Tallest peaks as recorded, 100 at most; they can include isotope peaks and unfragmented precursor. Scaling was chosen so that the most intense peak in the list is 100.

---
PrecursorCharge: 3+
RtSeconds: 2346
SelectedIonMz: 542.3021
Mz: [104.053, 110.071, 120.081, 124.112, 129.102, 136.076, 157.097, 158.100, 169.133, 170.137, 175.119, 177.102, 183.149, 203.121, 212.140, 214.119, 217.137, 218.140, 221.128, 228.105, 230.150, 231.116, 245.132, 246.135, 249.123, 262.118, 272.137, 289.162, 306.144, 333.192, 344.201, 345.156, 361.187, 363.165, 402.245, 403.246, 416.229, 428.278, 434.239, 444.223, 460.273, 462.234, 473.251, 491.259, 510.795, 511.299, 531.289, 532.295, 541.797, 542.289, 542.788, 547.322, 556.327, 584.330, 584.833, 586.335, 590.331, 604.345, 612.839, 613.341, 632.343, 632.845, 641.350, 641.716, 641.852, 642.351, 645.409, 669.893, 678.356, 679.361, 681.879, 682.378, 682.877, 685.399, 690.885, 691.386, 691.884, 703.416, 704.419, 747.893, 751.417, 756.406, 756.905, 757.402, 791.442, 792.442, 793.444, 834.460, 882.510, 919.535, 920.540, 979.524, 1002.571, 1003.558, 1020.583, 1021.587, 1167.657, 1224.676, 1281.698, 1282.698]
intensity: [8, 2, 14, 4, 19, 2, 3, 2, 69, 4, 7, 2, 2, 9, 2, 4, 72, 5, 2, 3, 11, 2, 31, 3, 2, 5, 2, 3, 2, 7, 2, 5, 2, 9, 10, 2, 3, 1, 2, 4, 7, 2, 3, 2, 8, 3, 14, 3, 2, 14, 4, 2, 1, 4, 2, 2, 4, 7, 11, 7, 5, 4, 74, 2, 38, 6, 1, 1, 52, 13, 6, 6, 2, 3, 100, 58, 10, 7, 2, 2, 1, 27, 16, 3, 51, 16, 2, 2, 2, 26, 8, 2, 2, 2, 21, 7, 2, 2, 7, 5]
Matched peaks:
175.119	y1
289.162	y2
402.245	y3
531.289	y4
678.356	y5
791.442	y6
919.535	y7
460.273	y7 2+
1020.583	y8
510.795	y8 2+
1167.657	y9
584.330	y9 2+
1224.676	y10
612.839	y10 2+
1281.698	y11
641.350	y11 2+
690.885	y12 2+
756.406	y13 2+
245.132	b2
344.201	b3
834.460	b8
272.137	y2-NH3
1002.571	y8-H2O
1003.558	y8-NH3
632.343	y11-H2O 2+
681.879	y12-H2O 2+
682.378	y12-NH3 2+
747.893	y13-NH3 2+
217.137	a2
129.102	internal VG-CO
157.097	internal VG
203.121	internal MV-CO
212.140	internal TK-H2O
214.119	internal VGG
221.128	internal FT-CO
230.150	internal TK
231.116	internal MV
249.123	internal FT
262.118	internal GGF
306.144	internal GFT
345.156	internal MVGG
361.187	internal VGGF
363.165	internal GGFT
434.239	internal GFTK
104.053	Imm-M
120.081	Imm-F
218.140	a2 M+1
246.135	b2 M+1
403.246	y3 M+1
511.299	y8 2+ M+1
532.295	y4 M+1
584.833	y9 2+ M+1
613.341	y10 2+ M+1
632.845	y11-H2O 2+ M+1
641.852	y11 2+ M+1
642.351	y11 2+ M+2
679.361	y5 M+1
682.877	y12-NH3 2+ M+1
691.386	y12 2+ M+1
691.884	y12 2+ M+2
756.905	y13 2+ M+1
757.402	y13 2+ M+2
792.442	y6 M+1
793.444	y6 M+2
920.540	y7 M+1
1021.587	y8 M+1
1282.698	y11 M+1
Possible sequences:
1. LMVGGFTKIFELNR (0.99)
Modified residues: none | Formula: C75H121N19O19S | Error: +2.3 ppm | Matched intensity: 84% | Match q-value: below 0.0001 | From protein: Lysine--tRNA ligase (lysS, B2UQ97) | Residues: 236-249 | Taxon: Akkermansia muciniphila

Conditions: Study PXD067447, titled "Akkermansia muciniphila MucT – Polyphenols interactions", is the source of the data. Sample species: Akkermansia muciniphila ATCC BAA-835. Experimental condition: strain: MucT (ATCC BAA-835); material: cells; medium: basal medium; treatment: vehicle control; time: 21 h. Digest: trypsin. Instrument: Orbitrap Exploris 480 (fragmentation by HCD).